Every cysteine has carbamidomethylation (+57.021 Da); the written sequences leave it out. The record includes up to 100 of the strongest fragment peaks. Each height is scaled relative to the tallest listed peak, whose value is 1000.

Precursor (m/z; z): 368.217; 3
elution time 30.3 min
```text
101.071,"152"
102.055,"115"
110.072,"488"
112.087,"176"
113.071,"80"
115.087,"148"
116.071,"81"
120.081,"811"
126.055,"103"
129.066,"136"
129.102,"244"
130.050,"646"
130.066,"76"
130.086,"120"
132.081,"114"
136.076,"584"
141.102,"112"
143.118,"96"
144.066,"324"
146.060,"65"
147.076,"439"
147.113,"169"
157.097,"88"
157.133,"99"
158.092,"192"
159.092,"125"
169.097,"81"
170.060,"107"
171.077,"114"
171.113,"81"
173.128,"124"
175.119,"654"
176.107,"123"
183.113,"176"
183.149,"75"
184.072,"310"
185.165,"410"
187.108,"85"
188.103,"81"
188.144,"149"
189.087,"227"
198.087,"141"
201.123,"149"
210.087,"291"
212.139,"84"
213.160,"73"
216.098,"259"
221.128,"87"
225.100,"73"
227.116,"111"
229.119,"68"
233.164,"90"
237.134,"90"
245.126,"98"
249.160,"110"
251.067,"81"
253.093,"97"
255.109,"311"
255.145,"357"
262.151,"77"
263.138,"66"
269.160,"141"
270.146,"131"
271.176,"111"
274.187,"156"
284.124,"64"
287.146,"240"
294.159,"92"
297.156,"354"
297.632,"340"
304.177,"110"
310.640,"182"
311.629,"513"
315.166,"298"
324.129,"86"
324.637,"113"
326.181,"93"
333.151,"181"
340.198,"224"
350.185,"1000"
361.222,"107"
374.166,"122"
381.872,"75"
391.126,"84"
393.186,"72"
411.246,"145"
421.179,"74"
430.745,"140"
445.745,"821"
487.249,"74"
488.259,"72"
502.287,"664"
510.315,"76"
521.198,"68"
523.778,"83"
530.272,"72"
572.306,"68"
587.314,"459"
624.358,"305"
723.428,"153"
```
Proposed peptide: VLFRPEVSR
Confidence: confident, 99%
Modifications: none
Calculated monoisotopic mass: 1101.6295 Da
Cleavages seen: 6 of 8
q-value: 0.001
Observed mass: 1101.629 Da
Stretches of unproven order: F3-R4, P5-E6
Peak identities: imm. E at 102.055, imm. R-NH3 at 112.087, imm. F at 120.081, y1-NH3 at 158.092, y1 at 175.119, a2 at 185.165, b2 at 213.160, y2-NH3 at 245.126, y2 at 262.151, y5^2+ at 294.159, y3 at 361.222, y7^2+ at 445.745, y8^2+ at 502.287, int FRPE at 530.272, y5 at 587.314

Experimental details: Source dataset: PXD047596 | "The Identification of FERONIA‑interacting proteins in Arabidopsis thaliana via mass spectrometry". Sample origin: Arabidopsis thaliana. The enzyme used for digestion was trypsin. How were the spectra acquired? On Q Exactive HF-X, using HCD.